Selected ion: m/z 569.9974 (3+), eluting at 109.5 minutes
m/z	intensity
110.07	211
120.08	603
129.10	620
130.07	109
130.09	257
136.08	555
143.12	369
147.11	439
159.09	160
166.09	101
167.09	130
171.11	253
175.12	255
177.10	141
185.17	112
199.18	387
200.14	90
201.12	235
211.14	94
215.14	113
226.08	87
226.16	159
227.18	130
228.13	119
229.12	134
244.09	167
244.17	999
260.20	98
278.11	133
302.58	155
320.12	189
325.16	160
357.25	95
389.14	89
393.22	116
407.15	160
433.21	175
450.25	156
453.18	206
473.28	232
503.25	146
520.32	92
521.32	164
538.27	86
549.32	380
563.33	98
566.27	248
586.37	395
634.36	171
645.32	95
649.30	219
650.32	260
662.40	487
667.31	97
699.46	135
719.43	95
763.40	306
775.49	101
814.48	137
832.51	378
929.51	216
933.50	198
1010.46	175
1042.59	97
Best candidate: GVVHGVLLGLENYIPK (confidence 99%)
Mods: none | Monoisotopic mass: 1706.9719 Da | Precursor mass error: -0.9 ppm | Protein: Uncharacterized protein (GEV33_009650, A0A8J6LH52) | Position in protein: 543-558
Fragment assignments:
m/z 147.11: y1
m/z 244.17: y2
m/z 357.25: y3
m/z 520.32: y4
m/z 634.36: y5
m/z 763.40: y6
m/z 933.50: y8
m/z 393.22: b4
m/z 450.25: b5
m/z 549.32: b6
m/z 662.40: b7
m/z 775.49: b8
m/z 832.51: b9
m/z 130.09: y1-17
m/z 226.16: y2-18
m/z 129.10: a2
m/z 521.32: a6
m/z 143.12: int(LG-28)
m/z 171.11: int(LG)
m/z 199.18: int(LL-28)
m/z 211.14: int(IP)
m/z 226.08: int(EN-18)
m/z 227.18: int(LL)
m/z 244.09: int(EN)
m/z 278.11: int(NY)
m/z 389.14: int(ENY-18)
m/z 407.15: int(ENY)
m/z 110.07: imm(H)
m/z 136.08: imm(Y)

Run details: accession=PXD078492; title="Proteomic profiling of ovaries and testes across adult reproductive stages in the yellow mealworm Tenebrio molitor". The analysed material came from Tenebrio molitor. Conditions of this sample: material: ovary; time: 1 days post-eclosion. Proteins were cut into peptides with trypsin. Setup: Q Exactive HF, HCD.